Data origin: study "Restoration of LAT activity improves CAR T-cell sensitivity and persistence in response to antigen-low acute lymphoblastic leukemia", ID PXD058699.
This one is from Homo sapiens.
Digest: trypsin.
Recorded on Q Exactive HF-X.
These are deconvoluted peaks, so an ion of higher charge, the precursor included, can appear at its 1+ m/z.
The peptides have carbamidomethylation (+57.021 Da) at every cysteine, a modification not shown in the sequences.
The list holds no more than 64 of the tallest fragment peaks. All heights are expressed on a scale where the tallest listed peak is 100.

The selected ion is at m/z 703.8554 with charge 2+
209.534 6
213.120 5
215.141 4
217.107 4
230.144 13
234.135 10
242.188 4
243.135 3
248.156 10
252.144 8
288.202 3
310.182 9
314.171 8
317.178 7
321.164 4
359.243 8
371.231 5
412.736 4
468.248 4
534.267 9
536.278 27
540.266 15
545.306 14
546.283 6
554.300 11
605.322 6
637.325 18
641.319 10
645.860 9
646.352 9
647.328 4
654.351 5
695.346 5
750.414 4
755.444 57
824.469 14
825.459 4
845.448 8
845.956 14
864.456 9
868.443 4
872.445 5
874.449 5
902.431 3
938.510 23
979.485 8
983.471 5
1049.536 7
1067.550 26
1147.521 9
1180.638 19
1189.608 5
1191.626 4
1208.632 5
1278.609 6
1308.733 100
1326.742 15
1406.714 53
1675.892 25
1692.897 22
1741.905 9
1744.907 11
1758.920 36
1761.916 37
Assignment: KLENS(+79.97)PLGEALR
Est. probability: 99%
Modifications: phosphorylation on S5; Formula: C57H100N17O22P; Calculated mass: 1405.6966 Da; Mass error: -0.3 ppm; Explained intensity: 33%
Interpreted peaks: 242.188 = b2+, 288.202 = y2+, 314.171 = internal-EAL, 359.243 = y3+, 371.231 = b3+, 412.736 = y8-H3PO4++, 468.248 = b4-NH3+, 545.306 = y5+, 554.300 = b5-H3PO4+, 695.346 = prec-NH3++, 755.444 = y7+, 824.469 = y8-H3PO4+, 938.510 = y9-H3PO4+, 1067.550 = y10-H3PO4+, 1147.521 = y10-H2O+, 1180.638 = y11-H3PO4+, 1278.609 = y11+, 1406.714 = prec+